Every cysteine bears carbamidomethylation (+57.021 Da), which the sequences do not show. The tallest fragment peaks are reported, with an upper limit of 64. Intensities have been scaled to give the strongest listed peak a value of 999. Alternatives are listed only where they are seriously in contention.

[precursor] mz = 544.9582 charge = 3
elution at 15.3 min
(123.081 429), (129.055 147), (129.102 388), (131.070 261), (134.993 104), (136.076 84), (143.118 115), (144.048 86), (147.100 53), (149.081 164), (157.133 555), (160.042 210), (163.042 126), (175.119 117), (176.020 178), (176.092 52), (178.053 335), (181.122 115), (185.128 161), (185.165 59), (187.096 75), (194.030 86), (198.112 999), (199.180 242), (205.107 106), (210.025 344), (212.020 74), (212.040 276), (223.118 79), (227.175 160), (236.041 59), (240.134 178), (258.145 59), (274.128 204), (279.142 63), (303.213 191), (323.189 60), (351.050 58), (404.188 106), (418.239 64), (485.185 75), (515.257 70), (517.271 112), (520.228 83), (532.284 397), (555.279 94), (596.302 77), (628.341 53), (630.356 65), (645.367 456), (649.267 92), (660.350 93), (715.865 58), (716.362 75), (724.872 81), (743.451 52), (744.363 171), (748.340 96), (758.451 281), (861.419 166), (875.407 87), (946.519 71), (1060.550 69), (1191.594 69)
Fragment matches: 303.213 y2 | 418.239 y3 | 532.284 y4 | 645.367 y5 | 323.189 y5^2 | 758.451 y6 | 946.519 y8 | 1060.550 y9 | 1191.594 y10 | 596.302 y10^2 | 660.350 y11^2 | 724.872 y12^2 | 185.128 b2 | 744.363 b7 | 875.407 b8 | 129.102 y1-18 | 515.257 y4-17 | 628.341 y5-17 | 715.865 y12-18^2 | 716.362 y12-17^2 | 157.133 a2
Putative peptide: AIEKMNGMLLNDRK
Match probability: 99%
Close rivals: none found
Modified residues: none
Theoretical neutral mass: 1631.8487 Da
Matched intensity: 35%
Bonds covered: 11 of 13
Neutral mass: 1631.853 Da

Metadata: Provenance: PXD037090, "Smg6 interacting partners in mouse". The biological source of the sample is Mus musculus. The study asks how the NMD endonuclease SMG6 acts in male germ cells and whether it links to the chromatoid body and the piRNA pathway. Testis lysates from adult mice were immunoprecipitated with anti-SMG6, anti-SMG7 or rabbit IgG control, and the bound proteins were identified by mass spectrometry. Experimental condition: material: testis lysate; treatment: immunoprecipitation with anti-SMG6. Digestion enzyme: trypsin. The spectra come from LTQ Orbitrap Elite, and fragmentation was by HCD.